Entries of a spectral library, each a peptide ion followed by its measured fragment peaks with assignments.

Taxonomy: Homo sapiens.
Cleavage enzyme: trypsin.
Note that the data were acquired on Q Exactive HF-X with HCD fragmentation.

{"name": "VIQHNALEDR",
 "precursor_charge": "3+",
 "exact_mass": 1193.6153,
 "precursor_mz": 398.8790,
 "peaks": [[84.0815, 68], [86.0971, 1000, "immonium L/I"], [110.0716, 438, "immonium H"], [112.0869, 54, "immonium R-NH3"], [120.0812, 63], [129.1023, 106], [130.0653, 58], [131.1180, 64], [136.0757, 174], [147.1127, 66], [158.0919, 71, "y1-NH3"], [175.1190, 382, "y1"], [185.1648, 489, "a2"], [213.1599, 66, "b2"], [219.1124, 59], [220.1193, 76], [221.1028, 110], [242.1497, 56, "internal IQ"], [248.1139, 95], [249.0980, 220], [266.1237, 53, "internal QH"], [267.1110, 67], [288.2033, 59], [290.1450, 173, "y2"], [307.6840, 94], [363.1400, 78], [419.1894, 210, "y3"], [427.7090, 254, "y7²⁺"], [433.1947, 54], [434.1779, 59], [474.7173, 62], [482.7333, 300, "y8-H2O²⁺"], [501.2857, 59], [530.3284, 55], [532.2701, 132, "y4"], [548.2786, 86, "y9²⁺"], [603.3103, 125, "y5"], [659.3721, 83], [717.3523, 283, "y6"], [854.4070, 123, "y7"]]}
Posterior probability: 0.99